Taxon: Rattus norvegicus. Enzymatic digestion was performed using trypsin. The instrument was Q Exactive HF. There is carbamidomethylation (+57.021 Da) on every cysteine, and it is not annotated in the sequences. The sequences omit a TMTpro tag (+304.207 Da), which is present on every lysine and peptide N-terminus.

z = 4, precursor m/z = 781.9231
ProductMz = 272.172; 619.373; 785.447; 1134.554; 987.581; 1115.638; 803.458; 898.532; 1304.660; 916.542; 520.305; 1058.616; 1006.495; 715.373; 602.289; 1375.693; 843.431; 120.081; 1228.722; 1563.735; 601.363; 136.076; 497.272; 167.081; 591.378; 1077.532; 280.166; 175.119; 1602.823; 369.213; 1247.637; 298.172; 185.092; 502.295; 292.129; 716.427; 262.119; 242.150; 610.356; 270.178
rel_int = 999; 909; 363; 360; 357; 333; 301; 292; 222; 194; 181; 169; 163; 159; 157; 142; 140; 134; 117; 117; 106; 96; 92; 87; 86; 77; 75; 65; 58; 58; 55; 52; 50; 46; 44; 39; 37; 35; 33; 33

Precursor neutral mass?
3123.663 Da, where the mass equals 4 times (m/z − 1.00728).

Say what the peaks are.
272.172 = y2; 619.373 = b4; 785.447 = b6-18; 1134.554 = y10; 987.581 = b8; 1115.638 = b10; 803.458 = b6; 898.532 = b7-18; 1304.660 = y12; 916.542 = b7; 520.305 = b3; 1058.616 = b9; 1006.495 = y8; 715.373 = y6; 602.289 = y5; 1375.693 = y13; 843.431 = y7; 120.081 = imm(F); 1228.722 = b11; 601.363 = b4-18; 136.076 = imm(Y); 497.272 = int PSLAAG; 167.081 = int PS-18; 591.378 = a4; 1077.532 = y9; 175.119 = y1; 1602.823 = y16; 369.213 = int PSLA; 1247.637 = y11; 185.092 = int PS; 502.295 = b3-18; 292.129 = int YQ; 716.427 = b5; 262.119 = int FGG; 242.150 = int QL

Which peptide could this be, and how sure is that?
- AGSVPSLAAGLFFGGLAGLGAYQLSQDPR [0.99]